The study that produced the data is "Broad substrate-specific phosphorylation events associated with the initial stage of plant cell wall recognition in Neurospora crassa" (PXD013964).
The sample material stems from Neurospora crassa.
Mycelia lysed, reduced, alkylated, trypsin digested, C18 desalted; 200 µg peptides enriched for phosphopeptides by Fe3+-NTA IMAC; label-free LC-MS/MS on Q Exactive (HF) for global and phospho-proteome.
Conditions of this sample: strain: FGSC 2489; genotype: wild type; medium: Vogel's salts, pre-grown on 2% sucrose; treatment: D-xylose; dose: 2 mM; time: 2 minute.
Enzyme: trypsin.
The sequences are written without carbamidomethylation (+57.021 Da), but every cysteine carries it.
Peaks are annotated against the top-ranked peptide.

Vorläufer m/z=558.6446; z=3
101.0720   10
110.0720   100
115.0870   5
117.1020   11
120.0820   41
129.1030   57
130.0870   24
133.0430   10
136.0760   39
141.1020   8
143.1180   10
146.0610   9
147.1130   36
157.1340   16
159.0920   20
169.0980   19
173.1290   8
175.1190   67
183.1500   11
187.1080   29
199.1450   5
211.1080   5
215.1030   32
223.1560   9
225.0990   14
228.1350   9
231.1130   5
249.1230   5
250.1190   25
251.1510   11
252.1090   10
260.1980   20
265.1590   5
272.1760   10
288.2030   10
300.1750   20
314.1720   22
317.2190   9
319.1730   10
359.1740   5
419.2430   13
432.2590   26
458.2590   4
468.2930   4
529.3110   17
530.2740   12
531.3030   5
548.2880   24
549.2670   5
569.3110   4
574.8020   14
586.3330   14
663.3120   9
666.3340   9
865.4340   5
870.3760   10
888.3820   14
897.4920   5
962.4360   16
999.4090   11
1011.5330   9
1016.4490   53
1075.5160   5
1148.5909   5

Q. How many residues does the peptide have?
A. 15 residues long.

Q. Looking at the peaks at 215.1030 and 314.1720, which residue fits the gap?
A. The match is valine (V): gap 99.0690, residue mass 99.0684.

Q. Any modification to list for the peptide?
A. No modification to report.

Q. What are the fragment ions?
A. 147.1130 is y1 +K | 432.2590 is y3 +WV | 569.3110 is y4 +H | 897.4920 is y8 | 1011.5330 is y9 +N | 1148.5909 is y10 +H | 574.8020 is y10^2+ | 215.1030 is b2 +VD | 314.1720 is b3 +V | 129.1030 is y1-18 | 130.0870 is y1-17 | 187.1080 is a2 | 110.0720 is immonium H | 159.0920 is immonium W

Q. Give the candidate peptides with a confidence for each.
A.
- VDVVIHNGATVHWVK, probability 99%